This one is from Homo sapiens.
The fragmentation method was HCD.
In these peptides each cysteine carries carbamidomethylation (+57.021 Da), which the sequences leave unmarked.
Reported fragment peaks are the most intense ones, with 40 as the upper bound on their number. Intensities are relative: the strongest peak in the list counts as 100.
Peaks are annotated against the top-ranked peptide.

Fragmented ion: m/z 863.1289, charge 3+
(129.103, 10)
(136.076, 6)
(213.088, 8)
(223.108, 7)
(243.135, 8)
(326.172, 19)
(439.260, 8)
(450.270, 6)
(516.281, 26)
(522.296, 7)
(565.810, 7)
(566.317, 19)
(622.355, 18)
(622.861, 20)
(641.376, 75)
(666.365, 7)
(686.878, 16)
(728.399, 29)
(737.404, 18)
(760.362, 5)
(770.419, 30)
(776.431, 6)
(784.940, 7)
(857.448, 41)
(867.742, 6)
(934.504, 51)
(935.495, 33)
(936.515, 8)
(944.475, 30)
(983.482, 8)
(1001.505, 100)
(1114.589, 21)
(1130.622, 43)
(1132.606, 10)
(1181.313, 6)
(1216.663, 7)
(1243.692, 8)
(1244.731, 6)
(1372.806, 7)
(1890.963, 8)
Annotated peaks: 641.376 y7, 770.419 y8, 857.448 y9, 944.475 y10, 1001.505 y11, 1114.589 y12, 450.270 b5, 776.431 b9, 934.504 b11, 1130.622 b13, 1243.692 b14, 983.482 y11-H2O, 243.135 internal-LE
Rank 1: LPAPAPASASAPVLETLGSSEPAGGALR, probability 90%
Precursor error: -0.2 ppm; Protein match: Seipin (BSCL2, Q96G97); Protein positions: 363-390; Taxon: Homo sapiens; Measured neutral mass: 2586.365 Da